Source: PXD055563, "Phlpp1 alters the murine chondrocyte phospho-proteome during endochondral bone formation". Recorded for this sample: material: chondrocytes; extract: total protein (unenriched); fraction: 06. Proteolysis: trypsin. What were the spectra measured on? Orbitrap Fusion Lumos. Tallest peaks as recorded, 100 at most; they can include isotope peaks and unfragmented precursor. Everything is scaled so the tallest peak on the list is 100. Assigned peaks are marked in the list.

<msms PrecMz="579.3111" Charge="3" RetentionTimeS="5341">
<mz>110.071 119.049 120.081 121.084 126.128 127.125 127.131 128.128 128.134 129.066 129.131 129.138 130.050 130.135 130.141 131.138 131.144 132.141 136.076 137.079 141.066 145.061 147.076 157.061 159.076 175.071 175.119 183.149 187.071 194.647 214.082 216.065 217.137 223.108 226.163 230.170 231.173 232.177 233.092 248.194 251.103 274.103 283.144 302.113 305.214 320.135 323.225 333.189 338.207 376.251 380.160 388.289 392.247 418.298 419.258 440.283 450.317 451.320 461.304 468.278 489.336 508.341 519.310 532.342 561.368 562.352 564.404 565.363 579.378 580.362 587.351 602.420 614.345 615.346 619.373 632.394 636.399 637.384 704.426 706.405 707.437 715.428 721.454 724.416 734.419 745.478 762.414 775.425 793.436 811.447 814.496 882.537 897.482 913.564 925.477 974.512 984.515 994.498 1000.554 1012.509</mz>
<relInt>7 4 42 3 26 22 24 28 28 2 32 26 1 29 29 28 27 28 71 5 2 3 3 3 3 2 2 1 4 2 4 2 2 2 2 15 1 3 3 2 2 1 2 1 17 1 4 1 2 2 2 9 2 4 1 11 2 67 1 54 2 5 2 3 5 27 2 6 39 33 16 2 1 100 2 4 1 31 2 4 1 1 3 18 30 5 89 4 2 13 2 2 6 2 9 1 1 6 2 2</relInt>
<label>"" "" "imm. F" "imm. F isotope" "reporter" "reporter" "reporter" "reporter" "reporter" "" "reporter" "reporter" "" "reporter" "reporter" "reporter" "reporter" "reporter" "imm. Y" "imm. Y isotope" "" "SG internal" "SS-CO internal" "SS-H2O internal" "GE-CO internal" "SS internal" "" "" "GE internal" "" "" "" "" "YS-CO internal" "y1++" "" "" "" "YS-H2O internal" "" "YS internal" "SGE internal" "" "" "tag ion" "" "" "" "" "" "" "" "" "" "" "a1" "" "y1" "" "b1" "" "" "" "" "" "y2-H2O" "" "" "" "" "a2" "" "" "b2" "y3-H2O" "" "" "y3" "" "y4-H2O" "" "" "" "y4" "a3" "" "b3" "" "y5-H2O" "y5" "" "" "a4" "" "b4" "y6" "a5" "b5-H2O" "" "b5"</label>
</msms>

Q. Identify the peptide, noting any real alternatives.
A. (tmtpro)-YFFYSSGEK(tmtpro) (prob. 99%)

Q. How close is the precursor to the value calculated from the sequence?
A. m/z calculated: 579.3111. Resulting error: 0.0 ppm.